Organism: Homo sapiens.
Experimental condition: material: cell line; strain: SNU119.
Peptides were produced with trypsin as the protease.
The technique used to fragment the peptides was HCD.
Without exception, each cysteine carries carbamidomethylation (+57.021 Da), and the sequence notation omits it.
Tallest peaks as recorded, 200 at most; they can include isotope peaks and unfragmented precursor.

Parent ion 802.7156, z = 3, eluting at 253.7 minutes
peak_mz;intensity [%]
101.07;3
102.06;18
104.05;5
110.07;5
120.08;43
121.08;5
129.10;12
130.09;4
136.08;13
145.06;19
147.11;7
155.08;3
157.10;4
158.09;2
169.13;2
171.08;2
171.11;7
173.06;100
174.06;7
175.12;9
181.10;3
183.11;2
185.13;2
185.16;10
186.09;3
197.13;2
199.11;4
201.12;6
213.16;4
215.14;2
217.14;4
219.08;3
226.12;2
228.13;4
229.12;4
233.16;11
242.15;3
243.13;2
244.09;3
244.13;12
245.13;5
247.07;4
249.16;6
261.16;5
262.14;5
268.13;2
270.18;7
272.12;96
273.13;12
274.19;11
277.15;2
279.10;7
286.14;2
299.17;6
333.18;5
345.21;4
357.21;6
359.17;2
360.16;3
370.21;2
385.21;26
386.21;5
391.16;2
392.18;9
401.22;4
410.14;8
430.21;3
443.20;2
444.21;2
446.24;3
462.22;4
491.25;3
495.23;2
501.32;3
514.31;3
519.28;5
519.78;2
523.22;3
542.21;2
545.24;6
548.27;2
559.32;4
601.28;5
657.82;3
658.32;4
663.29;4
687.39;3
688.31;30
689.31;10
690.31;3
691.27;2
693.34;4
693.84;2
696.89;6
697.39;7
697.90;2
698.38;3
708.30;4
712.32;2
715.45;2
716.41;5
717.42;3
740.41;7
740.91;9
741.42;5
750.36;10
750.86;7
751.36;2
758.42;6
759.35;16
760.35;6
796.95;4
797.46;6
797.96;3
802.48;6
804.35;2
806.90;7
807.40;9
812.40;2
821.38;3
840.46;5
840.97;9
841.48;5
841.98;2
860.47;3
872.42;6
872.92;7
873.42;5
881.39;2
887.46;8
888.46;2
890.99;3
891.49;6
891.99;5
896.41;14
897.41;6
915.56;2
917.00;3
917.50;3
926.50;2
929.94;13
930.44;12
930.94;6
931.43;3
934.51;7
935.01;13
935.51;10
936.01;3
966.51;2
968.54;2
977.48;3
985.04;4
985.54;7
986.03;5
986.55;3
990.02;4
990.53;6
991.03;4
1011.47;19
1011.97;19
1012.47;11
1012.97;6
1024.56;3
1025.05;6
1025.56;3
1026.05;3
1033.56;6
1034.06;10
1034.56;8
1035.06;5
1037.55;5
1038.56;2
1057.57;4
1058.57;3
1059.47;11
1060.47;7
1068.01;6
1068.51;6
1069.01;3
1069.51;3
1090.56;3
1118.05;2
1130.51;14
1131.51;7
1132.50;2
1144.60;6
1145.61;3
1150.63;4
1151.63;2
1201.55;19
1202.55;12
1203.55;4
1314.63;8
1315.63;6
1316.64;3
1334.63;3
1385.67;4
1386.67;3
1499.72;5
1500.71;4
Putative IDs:
- (+43.01)-EVIYDMLNALAAYHAPEEADK (99%)
Elemental formula: C106H160N26O36S; Cleavages seen: 19 of 20; Source protein: E3 ubiquitin-protein ligase HUWE1 (HUWE1, Q7Z6Z7); Location: 1944-1964; Measured neutral mass: 2405.125 Da; Order not shown by the fragments: P16-E17
Marked peaks: [(147.11, "y1"), (262.14, "y2"), (333.18, "y3"), (462.22, "y4"), (688.31, "y6"), (759.35, "y7"), (896.41, "y8"), (1059.47, "y9"), (1130.51, "y10"), (1201.55, "y11"), (601.28, "y11^2"), (1314.63, "y12"), (657.82, "y12^2"), (1385.67, "y13"), (693.34, "y13^2"), (1499.72, "y14"), (750.36, "y14^2"), (806.90, "y15^2"), (872.42, "y16^2"), (929.94, "y17^2"), (1011.47, "y18^2"), (1068.01, "y19^2"), (173.06, "b1"), (272.12, "b2"), (385.21, "b3"), (548.27, "b4"), (129.10, "y1-H2O"), (130.09, "y1-NH3"), (444.21, "y4-H2O"), (145.06, "a1"), (244.13, "a2"), (357.21, "a3"), (158.09, "internal-NA-CO"), (185.13, "internal-AL"), (185.16, "internal-VI-CO"), (186.09, "internal-NA"), (213.16, "internal-VI"), (217.14, "internal-ML-CO"), (219.08, "internal-DM-CO"), (228.13, "internal-LN"), (245.13, "internal-ML"), (247.07, "internal-DM"), (249.16, "internal-IY-CO"), (277.15, "internal-IY"), (279.10, "internal-YD"), (299.17, "internal-LNA"), (359.17, "internal-MLN"), (360.16, "internal-DML"), (370.21, "internal-NALA"), (392.18, "internal-IYD"), (410.14, "internal-YDM"), (430.21, "internal-MLNA"), (443.20, "internal-AAYH"), (491.25, "internal-VIYD"), (542.21, "internal-PEEAD"), (102.06, "imm E"), (104.05, "imm M"), (110.07, "imm H"), (136.08, "imm Y"), (174.06, "b1 M+1"), (273.13, "b2 M+1"), (386.21, "b3 M+1"), (658.32, "y12^2 M+1"), (689.31, "y6 M+1"), (690.31, "y6 M+2"), (693.84, "y13^2 M+1"), (750.86, "y14^2 M+1"), (751.36, "y14^2 M+2"), (760.35, "y7 M+1"), (807.40, "y15^2 M+1"), (872.92, "y16^2 M+1"), (873.42, "y16^2 M+2"), (897.41, "y8 M+1"), (930.44, "y17^2 M+1"), (930.94, "y17^2 M+2"), (931.43, "y17^2 M+3"), (1011.97, "y18^2 M+1"), (1012.47, "y18^2 M+2"), (1012.97, "y18^2 M+3"), (1060.47, "y9 M+1"), (1068.51, "y19^2 M+1"), (1069.01, "y19^2 M+2"), (1069.51, "y19^2 M+3"), (1131.51, "y10 M+1"), (1132.50, "y10 M+2"), (1202.55, "y11 M+1"), (1203.55, "y11 M+2"), (1315.63, "y12 M+1"), (1316.64, "y12 M+2"), (1386.67, "y13 M+1"), (1500.71, "y14 M+1")]